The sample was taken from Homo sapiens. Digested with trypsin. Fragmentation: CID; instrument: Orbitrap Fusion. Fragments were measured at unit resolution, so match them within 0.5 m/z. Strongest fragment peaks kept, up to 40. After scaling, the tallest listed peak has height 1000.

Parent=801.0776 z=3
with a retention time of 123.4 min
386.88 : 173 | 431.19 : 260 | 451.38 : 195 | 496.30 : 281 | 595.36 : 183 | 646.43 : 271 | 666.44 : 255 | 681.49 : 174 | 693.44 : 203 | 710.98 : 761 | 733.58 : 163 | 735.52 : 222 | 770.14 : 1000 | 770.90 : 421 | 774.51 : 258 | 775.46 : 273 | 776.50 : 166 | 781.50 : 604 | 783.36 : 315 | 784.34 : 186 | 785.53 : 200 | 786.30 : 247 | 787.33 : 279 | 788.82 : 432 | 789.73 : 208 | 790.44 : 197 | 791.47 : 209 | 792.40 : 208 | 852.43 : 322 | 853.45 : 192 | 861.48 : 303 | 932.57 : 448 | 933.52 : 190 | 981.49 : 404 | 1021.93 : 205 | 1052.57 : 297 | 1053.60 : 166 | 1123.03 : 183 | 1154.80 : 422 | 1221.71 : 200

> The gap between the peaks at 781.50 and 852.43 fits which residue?
Observed 70.93, residue mass 71.04, matched to alanine (A).

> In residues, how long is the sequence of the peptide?
20 amino acid residues.

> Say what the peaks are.
  496.30 y4
  595.36 y5
  646.43 b3
  666.44 y6
  710.98 b11 2+
  733.58 b4
  735.52 y13 2+
  775.46 b12 2+
  781.50 y7
  790.44 b5
  852.43 y8
  853.45 y8 13C
  861.48 b6
  932.57 b7
  933.52 b7 13C
  981.49 y9
  1021.93 b17 2+
  1052.57 y10
  1053.60 y10 13C
  1221.71 b9

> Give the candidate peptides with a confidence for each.
(tmtpro)-DLLSGAAC(cam)EQAEADAVHLAR
Match probability: 0.99

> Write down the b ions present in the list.
b3, b4, b5, b6, b7, b9, b11, b12 and b17.